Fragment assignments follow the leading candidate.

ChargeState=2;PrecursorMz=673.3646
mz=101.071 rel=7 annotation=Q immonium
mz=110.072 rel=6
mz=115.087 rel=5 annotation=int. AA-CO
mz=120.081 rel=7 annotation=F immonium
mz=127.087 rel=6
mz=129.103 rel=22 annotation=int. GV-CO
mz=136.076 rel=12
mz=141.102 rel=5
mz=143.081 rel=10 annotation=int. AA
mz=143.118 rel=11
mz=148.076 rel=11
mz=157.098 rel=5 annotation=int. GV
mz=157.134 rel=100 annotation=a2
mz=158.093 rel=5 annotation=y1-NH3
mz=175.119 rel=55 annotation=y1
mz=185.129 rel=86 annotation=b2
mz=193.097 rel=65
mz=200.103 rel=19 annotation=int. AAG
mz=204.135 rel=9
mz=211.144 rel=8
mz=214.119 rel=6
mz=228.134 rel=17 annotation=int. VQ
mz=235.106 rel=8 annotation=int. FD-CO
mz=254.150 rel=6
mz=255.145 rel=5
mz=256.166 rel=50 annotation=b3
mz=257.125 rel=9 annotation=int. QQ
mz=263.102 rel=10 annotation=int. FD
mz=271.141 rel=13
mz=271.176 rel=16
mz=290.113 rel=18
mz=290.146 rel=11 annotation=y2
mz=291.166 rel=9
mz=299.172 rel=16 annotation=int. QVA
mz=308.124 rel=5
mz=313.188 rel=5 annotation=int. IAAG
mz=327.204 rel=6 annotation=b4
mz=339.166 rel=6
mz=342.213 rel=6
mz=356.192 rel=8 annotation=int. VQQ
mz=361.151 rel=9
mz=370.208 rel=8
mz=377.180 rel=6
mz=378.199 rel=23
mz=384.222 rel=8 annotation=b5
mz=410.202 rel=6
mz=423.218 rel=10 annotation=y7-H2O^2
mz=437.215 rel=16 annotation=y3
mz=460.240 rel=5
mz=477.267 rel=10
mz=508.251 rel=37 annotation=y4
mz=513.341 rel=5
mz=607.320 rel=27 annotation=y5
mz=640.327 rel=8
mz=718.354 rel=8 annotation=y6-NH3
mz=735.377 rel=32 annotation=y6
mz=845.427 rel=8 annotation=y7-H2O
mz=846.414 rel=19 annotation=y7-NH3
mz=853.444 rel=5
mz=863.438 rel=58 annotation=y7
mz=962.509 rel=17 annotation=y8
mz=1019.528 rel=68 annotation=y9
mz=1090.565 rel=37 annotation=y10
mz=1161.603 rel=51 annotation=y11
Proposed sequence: AIAAGVQQVAFDR (prob. 0.99)
Modified residues: none
Elemental formula: C59H96N18O18
Calculated mass: 1344.7150 Da
Share of listed intensity explained: 74%
Backbone bonds with an ion: 11 of 12
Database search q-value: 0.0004
Stretches of unproven order: A1-I2

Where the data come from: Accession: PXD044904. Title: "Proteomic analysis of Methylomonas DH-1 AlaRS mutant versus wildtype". The sample was prepared from Methylomonas sp. The study asks why a single-point mutation (L219M) in alanyl-tRNA synthetase raises lactate tolerance in the methanotroph Methylomonas sp. DH-1. Whole-cell proteomes of strains carrying wild-type AlaRS or AlaRS L219M were compared under normal growth and lactate stress. The sample: strain: DH-1; material: cells; medium: nitrate mineral salts medium with 20% methane. Enzymatic digestion was performed using trypsin. Instrument: Q Exactive Plus, HCD.